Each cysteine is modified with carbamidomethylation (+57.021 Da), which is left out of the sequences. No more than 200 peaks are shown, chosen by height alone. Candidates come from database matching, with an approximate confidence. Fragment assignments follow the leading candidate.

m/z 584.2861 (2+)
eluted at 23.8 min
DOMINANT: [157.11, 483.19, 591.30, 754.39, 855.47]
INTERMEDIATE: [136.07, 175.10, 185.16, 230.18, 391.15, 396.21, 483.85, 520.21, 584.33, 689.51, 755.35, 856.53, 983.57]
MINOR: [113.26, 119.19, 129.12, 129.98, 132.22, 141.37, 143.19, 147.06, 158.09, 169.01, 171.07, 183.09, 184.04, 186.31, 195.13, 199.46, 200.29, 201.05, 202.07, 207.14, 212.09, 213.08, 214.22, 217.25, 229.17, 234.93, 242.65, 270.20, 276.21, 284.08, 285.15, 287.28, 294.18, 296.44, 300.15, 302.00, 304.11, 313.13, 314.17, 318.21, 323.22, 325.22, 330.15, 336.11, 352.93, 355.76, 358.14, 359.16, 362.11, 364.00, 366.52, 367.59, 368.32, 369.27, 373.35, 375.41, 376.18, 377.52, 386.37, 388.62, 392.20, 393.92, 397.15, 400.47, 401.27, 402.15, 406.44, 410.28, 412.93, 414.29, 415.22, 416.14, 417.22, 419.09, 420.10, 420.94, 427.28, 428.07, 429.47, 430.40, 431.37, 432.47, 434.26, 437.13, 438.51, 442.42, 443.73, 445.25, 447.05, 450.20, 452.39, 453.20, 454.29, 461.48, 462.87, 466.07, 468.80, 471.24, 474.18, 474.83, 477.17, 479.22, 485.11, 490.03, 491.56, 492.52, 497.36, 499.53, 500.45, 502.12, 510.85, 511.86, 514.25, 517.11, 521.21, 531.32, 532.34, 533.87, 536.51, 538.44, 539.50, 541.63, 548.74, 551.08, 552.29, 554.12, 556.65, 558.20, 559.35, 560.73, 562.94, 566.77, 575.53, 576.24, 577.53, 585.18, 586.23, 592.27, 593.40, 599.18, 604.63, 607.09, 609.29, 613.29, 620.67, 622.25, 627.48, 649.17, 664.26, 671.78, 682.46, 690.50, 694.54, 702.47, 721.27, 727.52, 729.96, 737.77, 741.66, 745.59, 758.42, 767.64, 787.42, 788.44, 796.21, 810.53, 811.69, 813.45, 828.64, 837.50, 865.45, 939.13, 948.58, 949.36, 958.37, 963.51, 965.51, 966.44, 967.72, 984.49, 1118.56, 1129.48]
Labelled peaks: {"157.11": "a2", "591.30": "y5", "855.47": "y7", "754.39": "y6", "185.16": "b2", "983.57": "y8", "520.21": "y4", "856.53": "y7 13C", "391.15": "y3", "136.07": "immonium Y", "755.35": "y6 13C", "175.10": "y1", "396.21": "b4-H2O", "966.44": "y8-NH3", "313.13": "b3", "414.29": "b4", "592.27": "y5 13C", "965.51": "y8-H2O or a9", "984.49": "y8 13C", "521.21": "y4 13C", "304.11": "y2", "392.20": "y3 13C", "559.35": "b5-H2O"}
Interpretation: AIQTYAESER, near certain, 99%
Modifications: none
Molecular formula: C49H78N14O19
Calculated mass: 1166.5568 Da
Mass error: +0.8 ppm
Bond coverage: 8 of 9
Protein: Methionine aminopeptidase (map, A0A1S1P462)
Species: Methylorubrum extorquens

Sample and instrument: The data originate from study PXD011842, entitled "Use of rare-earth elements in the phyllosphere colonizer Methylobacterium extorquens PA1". Sample from Methylorubrum extorquens PA1. Sample details: strain: PA1; material: bacterial cells. The digest was prepared with trypsin. Mass spectrometer Orbitrap Fusion, fragmentation HCD. The fragment scans are low resolution (about ±0.5 m/z).